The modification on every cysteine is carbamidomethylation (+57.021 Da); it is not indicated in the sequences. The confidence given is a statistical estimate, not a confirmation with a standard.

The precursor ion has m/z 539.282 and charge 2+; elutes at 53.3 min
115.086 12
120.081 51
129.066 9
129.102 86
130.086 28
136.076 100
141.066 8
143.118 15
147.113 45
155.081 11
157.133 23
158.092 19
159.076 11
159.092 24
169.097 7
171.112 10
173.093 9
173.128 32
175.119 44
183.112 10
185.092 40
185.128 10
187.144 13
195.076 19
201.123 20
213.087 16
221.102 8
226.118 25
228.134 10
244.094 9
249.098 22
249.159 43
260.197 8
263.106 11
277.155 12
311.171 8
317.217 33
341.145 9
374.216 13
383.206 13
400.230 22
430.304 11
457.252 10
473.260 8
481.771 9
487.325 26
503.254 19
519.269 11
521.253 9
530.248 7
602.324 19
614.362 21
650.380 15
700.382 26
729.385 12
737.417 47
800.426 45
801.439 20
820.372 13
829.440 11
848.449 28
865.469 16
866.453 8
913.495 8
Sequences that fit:
1. DPQSYGIGLK (near certain, 99%)
Modified residues: none
Elemental formula: C48H76N12O16
Calculated mass: 1076.5502 Da
Matched intensity: 42%
Bond coverage: 9 of 9
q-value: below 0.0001
Protein: Electron transfer flavoprotein-ubiquinone oxidoreductase (etfD, Q1LP94)
Order not shown by the fragments: none
Identified fragments: 147.11 y1; 260.20 y2; 317.22 y3; 430.30 y4; 487.33 y5; 650.38 y6; 737.42 y7; 865.47 y8; 481.77 y9 2+; 213.09 b2; 341.15 b3; 129.10 y1-H2O; 130.09 y1-NH3; 848.45 y8-NH3; 473.26 y9-NH3 2+; 195.08 b2-H2O; 185.09 a2; 228.13 GIG internal; 136.08 Y immonium
Probable co-eluting peptide: YLADTIPGAR (2+, m/z 538.79): 175.12 y1; 277.16 b2; 400.23 y4; 614.36 y6; 729.39 y7; 800.43 y8

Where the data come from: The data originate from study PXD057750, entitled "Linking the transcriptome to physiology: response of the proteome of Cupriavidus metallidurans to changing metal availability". Sample species: Cupriavidus metallidurans CH34. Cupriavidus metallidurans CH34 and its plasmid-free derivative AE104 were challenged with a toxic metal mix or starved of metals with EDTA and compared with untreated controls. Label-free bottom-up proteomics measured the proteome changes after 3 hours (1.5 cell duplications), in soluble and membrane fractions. Sample details: medium: Tris-buffered mineral salt medium with sodium gluconate. Digestion protease: trypsin. Instrument: Orbitrap Exploris 480 (fragmentation by HCD).